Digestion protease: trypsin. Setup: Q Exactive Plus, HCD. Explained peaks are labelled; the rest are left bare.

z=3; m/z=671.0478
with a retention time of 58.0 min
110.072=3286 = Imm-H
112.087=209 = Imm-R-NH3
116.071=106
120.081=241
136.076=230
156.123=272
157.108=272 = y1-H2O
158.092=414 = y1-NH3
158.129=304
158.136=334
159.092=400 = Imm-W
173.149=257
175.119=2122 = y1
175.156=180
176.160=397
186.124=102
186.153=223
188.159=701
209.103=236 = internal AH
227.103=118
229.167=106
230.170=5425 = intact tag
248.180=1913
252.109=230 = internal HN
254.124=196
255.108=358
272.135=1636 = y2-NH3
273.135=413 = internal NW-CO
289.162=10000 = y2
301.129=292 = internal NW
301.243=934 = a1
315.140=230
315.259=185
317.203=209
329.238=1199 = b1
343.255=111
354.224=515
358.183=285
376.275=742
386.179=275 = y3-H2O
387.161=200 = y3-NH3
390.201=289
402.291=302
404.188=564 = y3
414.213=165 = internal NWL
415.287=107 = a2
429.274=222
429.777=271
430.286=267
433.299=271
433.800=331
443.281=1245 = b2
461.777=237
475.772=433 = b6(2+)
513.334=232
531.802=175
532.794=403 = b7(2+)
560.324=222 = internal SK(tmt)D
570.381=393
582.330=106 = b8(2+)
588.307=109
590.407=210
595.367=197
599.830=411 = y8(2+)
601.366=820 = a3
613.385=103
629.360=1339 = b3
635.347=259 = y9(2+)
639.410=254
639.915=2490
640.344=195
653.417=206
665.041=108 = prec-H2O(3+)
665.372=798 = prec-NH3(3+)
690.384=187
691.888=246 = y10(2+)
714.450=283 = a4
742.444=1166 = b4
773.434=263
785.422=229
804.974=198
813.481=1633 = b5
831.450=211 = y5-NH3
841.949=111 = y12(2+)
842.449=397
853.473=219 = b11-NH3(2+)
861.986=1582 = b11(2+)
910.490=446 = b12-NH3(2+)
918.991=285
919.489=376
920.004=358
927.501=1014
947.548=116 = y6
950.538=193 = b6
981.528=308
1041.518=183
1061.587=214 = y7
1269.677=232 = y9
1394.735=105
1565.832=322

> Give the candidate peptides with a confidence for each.
(tmt)-VNWLAHNVSK(tmt)DNR
Probability: 0.90

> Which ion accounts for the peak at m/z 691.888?
You are looking at y10(2+) at m/z 691.888, which corresponds to the last 10 residues (LAHNVSKDNR), charge 2+.

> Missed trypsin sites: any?
1; cleavage was missed after K10.